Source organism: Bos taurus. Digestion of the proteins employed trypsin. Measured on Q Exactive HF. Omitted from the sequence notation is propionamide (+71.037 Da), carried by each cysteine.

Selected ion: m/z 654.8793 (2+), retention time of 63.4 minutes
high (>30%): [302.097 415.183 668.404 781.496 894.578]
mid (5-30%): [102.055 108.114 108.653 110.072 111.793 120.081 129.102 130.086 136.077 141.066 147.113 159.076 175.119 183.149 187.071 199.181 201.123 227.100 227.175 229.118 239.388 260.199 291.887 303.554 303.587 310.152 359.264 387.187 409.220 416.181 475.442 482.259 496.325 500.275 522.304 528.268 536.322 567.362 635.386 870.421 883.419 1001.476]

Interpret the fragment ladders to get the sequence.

Converting the precursor at m/z 654.8793 (2+) to neutral mass gives 1307.744 Da.

y series, reading in from the C-terminus, initial value water plus a proton (19.018):
y1 147.113: +128.095 = K
y2 260.199: +113.086 = L/I
y3 359.264: +99.065 = V
y4 496.325: +137.061 = H
y5 567.362: +71.037 = A
y6 668.404: +101.042 = T
y7 781.496: +113.092 = L/I
y8 894.578: +113.082 = L/I
From the last y ion to the intact peptide (MH+): 414.17 = a gap, left open

Series: b; read from: N-terminus; start: a proton (1.007):
b? 187.071: +186.064 = possibly W, or A + D, or E + G
b? 302.097: +115.026 = D
b? 415.183: +113.086 = L/I
b? 528.268: +113.085 = L/I

Reading, N- to C-terminus: <gap 186.064>DLLLTAHVLK (unresolved stretches are given as masses). Mass does not tell L from I, so L stands for either.

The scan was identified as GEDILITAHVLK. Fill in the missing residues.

Gap 186.064 -> GE (186.064)
Peptide mass: 1307.745 Da (calculated).

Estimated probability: 99%
Ion assignments:
102.055: immonium E
110.072: immonium H
129.102: y1-H2O
130.086: y1-NH3
147.113: y1
159.076: a2
187.071: b2
199.181: int IL-CO
201.123: int DI-CO
227.175: int IL
229.118: int DI
260.199: y2
302.097: b3
310.152: int TAH
359.264: y3
387.187: a4
409.220: int TAHV
415.183: b4
496.325: y4
500.275: a5
528.268: b5
567.362: y5
668.404: y6
781.496: y7
894.578: y8